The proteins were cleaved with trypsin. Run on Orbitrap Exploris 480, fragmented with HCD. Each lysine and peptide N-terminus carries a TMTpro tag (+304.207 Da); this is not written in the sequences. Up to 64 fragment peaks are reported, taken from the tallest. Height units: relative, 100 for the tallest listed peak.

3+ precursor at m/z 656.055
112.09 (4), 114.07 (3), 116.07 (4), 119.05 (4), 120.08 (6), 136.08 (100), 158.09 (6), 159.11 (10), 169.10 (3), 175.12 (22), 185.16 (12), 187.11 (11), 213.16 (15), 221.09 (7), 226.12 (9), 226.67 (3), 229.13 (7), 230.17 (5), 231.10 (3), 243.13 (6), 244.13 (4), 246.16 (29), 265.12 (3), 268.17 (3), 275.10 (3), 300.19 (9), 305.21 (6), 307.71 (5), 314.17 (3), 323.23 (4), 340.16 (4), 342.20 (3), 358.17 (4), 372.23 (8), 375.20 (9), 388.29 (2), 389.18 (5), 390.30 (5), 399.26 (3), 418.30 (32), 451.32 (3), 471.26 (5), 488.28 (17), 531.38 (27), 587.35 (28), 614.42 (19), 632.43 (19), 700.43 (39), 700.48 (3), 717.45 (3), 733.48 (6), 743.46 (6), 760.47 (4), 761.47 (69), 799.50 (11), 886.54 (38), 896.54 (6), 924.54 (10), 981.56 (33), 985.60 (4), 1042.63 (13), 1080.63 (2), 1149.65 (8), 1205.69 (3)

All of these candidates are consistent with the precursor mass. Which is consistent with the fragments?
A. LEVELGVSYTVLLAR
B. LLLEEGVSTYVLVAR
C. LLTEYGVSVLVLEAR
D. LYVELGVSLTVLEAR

C

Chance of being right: 0.99
Peak identities: imm. R-17 at 112.09, imm. Y at 136.08, y1-17 at 158.09, VS-28 internal at 159.11, VS-18 internal at 169.10, y1 at 175.12, VL-28 internal at 185.16, VS internal at 187.11, VL internal at 213.16, YG internal at 221.09, GVS-18 internal at 226.12, y2-17 at 229.13, TE internal at 231.10, LE internal at 243.13, GVS internal at 244.13, y2 at 246.16, SVL internal at 300.19, cleaved tag at 305.21, LEA internal at 314.17, VLE internal at 342.20, y3-17 at 358.17, y3 at 375.20, a1 at 390.30, VSVL internal at 399.26, b1 at 418.30, y4-17 at 471.26, y4 at 488.28, b2 at 531.38, y5 at 587.35, b3-18 at 614.42, b3 at 632.43, y6 at 700.43, a4 at 733.48, b4-18 at 743.46, b4 at 761.47, y7 at 799.50, y8 at 886.54, a5 at 896.54, b5 at 924.54, b6 at 981.56, y9 at 985.60, y10 at 1042.63, b7 at 1080.63, b8-18 at 1149.65, y11 at 1205.69